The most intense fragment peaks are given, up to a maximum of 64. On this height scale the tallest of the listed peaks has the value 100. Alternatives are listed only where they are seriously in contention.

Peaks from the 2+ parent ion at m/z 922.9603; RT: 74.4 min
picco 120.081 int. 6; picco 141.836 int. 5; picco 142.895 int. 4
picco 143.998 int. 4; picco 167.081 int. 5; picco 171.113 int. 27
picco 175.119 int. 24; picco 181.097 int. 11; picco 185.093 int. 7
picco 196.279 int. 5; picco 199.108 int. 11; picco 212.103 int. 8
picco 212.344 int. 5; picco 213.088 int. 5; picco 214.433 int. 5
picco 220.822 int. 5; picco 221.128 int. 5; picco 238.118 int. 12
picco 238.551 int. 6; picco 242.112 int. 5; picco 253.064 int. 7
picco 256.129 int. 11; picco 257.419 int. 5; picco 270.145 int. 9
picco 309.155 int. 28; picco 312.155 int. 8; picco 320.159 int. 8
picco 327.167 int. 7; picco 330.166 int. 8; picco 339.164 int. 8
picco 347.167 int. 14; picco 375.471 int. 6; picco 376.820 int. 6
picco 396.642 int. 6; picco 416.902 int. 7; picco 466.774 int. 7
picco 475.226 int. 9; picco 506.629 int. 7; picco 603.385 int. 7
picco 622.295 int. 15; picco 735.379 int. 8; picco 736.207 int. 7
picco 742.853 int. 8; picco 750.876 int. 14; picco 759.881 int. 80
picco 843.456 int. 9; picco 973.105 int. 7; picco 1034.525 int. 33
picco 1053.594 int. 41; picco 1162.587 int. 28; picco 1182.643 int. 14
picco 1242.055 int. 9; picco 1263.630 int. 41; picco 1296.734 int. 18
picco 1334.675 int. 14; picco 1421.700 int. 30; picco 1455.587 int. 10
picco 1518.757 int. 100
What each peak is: {"175.119": "y1 +R", "347.167": "y3 +GD", "475.226": "y4 +Q", "622.295": "y5 +F", "735.379": "y6 +L", "1034.525": "y9 +LGE", "1162.587": "y10 +Q", "1263.630": "y11 +T", "1334.675": "y12 +A", "1421.700": "y13 +S", "1518.757": "y14 +P", "759.881": "y14^2+", "327.167": "b4", "750.876": "y14-H2O^2+", "309.155": "b4-H2O", "167.081": "PS-H2O internal", "171.113": "LG internal", "181.097": "PT-H2O internal", "185.093": "PS internal", "199.108": "PT internal", "238.118": "GPT-H2O internal", "256.129": "GPT internal", "120.081": "Imm-F"}
ID: AGPTPSATQLGELFQGDR - 99%
Modifications: none | Molecular formula: C79H125N23O28 | Theoretical neutral mass: 1843.9064 Da | Explained intensity: 65% | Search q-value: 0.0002 | Organism: Candidatus Thiodictyon | Neutral mass: 1843.906 Da

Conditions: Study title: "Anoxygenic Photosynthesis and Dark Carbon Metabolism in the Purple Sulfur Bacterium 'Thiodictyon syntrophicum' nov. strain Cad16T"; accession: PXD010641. The analysed material came from Candidatus Thiodictyon syntrophicum str. Cad16. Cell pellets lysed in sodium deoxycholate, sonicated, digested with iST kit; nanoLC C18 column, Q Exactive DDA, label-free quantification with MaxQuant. Sample details: strain: Cad16T; genome: GCA_002813775.1; material: cells from in situ dialysis bag culture; medium: autotrophic Pfennig's medium II; setting: Lake Cadagno chemocline, in situ. Digest: trypsin. These are HCD spectra acquired on Q Exactive.